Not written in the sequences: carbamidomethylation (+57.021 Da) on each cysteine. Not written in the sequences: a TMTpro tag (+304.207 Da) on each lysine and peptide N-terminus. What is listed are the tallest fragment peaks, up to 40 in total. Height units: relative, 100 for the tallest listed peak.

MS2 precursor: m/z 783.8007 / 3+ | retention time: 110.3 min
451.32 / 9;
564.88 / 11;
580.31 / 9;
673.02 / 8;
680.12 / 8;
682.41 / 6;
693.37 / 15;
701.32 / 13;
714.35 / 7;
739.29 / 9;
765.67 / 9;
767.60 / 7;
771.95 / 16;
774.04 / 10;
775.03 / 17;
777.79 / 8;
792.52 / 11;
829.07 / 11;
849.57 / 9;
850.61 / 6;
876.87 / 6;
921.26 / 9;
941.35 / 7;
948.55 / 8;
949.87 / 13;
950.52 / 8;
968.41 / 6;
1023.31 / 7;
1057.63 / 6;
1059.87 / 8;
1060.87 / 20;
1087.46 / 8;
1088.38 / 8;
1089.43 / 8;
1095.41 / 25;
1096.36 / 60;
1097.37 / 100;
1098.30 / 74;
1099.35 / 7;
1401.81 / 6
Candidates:
1) GFALVGVGSEASSKK | secure, 99%
Mods: only the fixed ones; Theoretical neutral mass: 2348.3885 Da; Precursor error: -3.5 ppm; Organism: Homo sapiens; Observed mass: 2348.380 Da
Ion assignments:
451.32	y1
564.88	y5++
580.31	b3
673.02	y7++
693.37	b4
701.32	y8++
777.79	precursor-H2O+++
792.52	b5
829.07	y11++
849.57	b6
850.61	b6 iso1
921.26	y13++
948.55	b7
949.87	b14++
1057.63	y4
1401.81	y8

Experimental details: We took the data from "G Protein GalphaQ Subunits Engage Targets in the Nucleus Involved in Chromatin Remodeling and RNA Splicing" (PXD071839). Sample source (organism): Homo sapiens. Proteolysis: trypsin. The instrument was Orbitrap Fusion, and the fragmentation method was CID. Expect fragment mass errors of up to 0.5 m/z.